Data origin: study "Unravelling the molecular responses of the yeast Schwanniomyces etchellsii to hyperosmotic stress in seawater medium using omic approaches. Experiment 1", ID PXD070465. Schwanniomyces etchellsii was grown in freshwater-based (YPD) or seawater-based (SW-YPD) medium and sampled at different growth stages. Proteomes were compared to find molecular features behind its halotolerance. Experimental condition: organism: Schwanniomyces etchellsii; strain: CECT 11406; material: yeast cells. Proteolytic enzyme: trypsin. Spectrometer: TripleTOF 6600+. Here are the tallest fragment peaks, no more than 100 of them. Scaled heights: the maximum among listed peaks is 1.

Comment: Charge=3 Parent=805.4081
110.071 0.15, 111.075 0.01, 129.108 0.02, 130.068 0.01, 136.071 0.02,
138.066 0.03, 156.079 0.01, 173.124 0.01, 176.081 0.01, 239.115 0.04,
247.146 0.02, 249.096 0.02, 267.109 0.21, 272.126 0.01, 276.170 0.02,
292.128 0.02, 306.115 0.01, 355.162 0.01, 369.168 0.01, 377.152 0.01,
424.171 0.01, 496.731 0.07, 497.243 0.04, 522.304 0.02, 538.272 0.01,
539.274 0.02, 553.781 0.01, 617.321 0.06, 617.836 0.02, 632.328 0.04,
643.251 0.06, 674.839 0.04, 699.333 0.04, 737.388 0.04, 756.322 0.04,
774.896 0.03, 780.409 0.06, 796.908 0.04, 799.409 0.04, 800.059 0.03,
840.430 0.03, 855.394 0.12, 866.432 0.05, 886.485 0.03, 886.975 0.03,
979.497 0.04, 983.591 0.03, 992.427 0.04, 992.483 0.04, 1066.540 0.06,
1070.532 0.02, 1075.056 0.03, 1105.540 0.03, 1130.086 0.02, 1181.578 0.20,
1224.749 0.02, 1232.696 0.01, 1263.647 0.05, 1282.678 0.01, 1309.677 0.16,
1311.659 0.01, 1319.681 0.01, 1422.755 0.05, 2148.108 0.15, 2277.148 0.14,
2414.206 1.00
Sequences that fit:
1. HEGGFDLVHIKDSLENTFVTR 0.99
Mods: none
Calculated monoisotopic mass: 2413.2026 Da
Share of listed intensity explained: 78%
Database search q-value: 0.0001
Neutral mass: 2413.202 Da
Order not fixed by the main ion series: G3-D6, S13-L14, N16-T17, F18-V19, T20-R21
Ion assignments: 276.170 [y2], 522.304 [y4], 737.388 [y6], 866.432 [y7], 1066.540 [y9], 1181.578 [y10], 1309.677 [y11], 1422.755 [y12], 780.409 [y13^2+], 886.485 [y15^2+], 2148.108 [y19], 2277.148 [y20], 267.109 [b2], 643.251 [b6], 756.322 [b7], 855.394 [b8], 496.731 [b9^2+], 1105.540 [b10], 617.321 [b11^2+], 674.839 [b12^2+], 774.896 [b14^2+], 1130.086 [y20-H2O^2+], 249.096 [b2-H2O], 306.115 [b3-H2O], 239.115 [a2], 799.409 [p-H2O^3+], 2414.206 [p], 247.146 [internal FV], 110.071 [immonium H], 111.075 [immonium H isotope]